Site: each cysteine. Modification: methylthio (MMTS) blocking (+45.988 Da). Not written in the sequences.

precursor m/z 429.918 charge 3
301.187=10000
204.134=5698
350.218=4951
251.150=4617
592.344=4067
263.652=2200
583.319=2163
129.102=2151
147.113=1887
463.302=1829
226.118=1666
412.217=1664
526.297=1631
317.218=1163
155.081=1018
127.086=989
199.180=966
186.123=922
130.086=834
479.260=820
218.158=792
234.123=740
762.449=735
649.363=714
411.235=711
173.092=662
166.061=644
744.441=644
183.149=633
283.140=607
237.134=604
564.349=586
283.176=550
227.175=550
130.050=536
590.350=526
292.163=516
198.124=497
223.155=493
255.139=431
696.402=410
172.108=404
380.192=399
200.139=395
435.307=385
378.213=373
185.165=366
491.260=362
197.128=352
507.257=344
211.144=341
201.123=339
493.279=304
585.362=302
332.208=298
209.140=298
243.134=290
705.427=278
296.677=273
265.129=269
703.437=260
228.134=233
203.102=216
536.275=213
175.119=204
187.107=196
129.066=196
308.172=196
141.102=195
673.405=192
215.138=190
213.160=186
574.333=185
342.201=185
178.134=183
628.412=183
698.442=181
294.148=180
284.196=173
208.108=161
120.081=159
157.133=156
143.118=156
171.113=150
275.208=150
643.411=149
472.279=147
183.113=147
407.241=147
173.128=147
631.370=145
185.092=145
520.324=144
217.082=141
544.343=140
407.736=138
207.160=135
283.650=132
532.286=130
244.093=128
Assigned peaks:
mz,ion
147.113,y1
204.134,y2
301.187,y3
526.297,y5
263.652,y5(2+)
583.319,y6
292.163,y6(2+)
696.402,y7
251.150,b2
350.218,b3
463.302,b4
592.344,b5
296.677,b5(2+)
705.427,b6
762.449,b7
129.102,y1-18
130.086,y1-17
186.123,y2-18
187.107,y2-17
283.176,y3-18
411.235,y4-18
412.217,y4-17
255.139,y5-17(2+)
283.650,y6-17(2+)
332.208,b3-18
574.333,b5-18
744.441,b7-18
223.155,a2
435.307,a4
564.349,a5
127.086,int. GP-28
143.118,int. LG-28
155.081,int. GP
171.113,int. LG
185.165,int. VI-28
198.124,int. PQ-28
209.140,int. HV-28
213.160,int. VI
215.138,int. IE-28
226.118,int. PQ
237.134,int. HV
243.134,int. IE
283.140,int. GPQ
342.201,int. VIE
380.192,int. GPQP
479.260,int. HVIE
Matches:
  LHVIELGPQPGK, probability 0.99
Mods: none | Molecular formula: C59H98N16O16 | Calculated monoisotopic mass: 1286.7347 Da | Matched intensity: 78% | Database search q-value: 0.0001

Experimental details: Biological source: Marchantia polymorpha. The digesting enzyme was trypsin. Mass spectrometer: Orbitrap Exploris 480. Fragmentation method: HCD.